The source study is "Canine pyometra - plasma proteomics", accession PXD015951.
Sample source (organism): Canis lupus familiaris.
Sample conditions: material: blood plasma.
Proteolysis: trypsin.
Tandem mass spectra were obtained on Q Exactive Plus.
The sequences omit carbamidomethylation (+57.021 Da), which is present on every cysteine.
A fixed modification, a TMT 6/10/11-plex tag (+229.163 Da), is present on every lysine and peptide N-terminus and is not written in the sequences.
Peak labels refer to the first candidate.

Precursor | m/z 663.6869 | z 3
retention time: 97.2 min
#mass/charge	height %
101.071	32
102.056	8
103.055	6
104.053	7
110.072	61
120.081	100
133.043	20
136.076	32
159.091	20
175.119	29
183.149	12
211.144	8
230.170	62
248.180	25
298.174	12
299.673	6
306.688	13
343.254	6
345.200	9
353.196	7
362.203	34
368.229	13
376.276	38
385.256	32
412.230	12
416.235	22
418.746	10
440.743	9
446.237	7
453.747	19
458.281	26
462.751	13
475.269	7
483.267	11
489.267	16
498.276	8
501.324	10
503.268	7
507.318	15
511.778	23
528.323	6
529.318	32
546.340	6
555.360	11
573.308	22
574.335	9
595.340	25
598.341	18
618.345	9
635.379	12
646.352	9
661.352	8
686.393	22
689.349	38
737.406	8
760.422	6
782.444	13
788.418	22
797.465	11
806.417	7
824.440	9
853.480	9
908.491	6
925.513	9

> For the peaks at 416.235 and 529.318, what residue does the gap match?
Spacing 113.083 -> leucine or isoleucine (L/I), residue mass 113.084.

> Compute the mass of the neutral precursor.
With 1.00728 as the proton mass, (m/z − 1.00728) × 3 = 1988.039 Da.

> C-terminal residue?
Arginine, written R.

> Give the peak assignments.
175.119 (y1 +R), 385.256 (y3 +PL), 555.360 (y5 +GL), 797.465 (y7 +NQ), 345.200 (b1 +D), 416.235 (b2 +A), 529.318 (b3 +I), 689.349 (b4 +C), 788.418 (b5 +V), 368.229 (y3-NH3), 908.491 (y8-NH3), 501.324 (a3), 661.352 (a4), 760.422 (a5), 101.071 (imm. Q), 102.056 (imm. E), 120.081 (imm. F), 133.043 (imm. C(cam)), 230.170 (intact tag)

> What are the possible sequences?
DAICVFEQNQGLPLR
Match confidence: 99%
Alternative assignments: n/a